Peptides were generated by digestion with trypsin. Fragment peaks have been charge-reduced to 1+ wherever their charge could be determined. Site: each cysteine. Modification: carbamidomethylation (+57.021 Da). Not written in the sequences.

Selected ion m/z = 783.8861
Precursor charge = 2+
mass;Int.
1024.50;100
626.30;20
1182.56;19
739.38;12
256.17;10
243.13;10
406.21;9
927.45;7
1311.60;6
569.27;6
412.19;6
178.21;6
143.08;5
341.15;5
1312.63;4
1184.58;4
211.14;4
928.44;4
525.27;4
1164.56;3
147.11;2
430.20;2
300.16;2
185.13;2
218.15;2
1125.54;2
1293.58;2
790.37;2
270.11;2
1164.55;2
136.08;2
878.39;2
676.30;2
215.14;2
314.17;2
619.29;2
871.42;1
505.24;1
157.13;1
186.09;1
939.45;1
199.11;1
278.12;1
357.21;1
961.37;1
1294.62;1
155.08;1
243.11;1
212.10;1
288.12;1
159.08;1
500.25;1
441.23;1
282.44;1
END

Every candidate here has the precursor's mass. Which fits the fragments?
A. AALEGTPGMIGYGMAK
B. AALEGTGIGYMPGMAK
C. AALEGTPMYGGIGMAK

A (AALEGTPGMIGYGMAK).

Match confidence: secure, 99%
Fragment matches: 147.11 (y1); 218.15 (y2); 406.21 (y4); 569.27 (y5); 626.30 (y6); 739.38 (y7); 927.45 (y9); 1024.50 (y10); 1125.54 (y11); 1182.56 (y12); 1311.60 (y13); 143.08 (b2); 256.17 (b3); 1164.56 (y12-H2O); 1293.58 (y13-H2O); 525.27 (b6-H2O); 155.08 (PG internal); 157.13 (AL-CO internal); 159.08 (GT internal); 185.13 (AL internal); 199.11 (TP internal); 215.14 (LE-CO internal); 243.13 (LE internal); 270.11 (EGT-H2O internal); 288.12 (EGT internal); 300.16 (LEG internal); 619.29 (PGMIGY internal); 136.08 (immonium Y)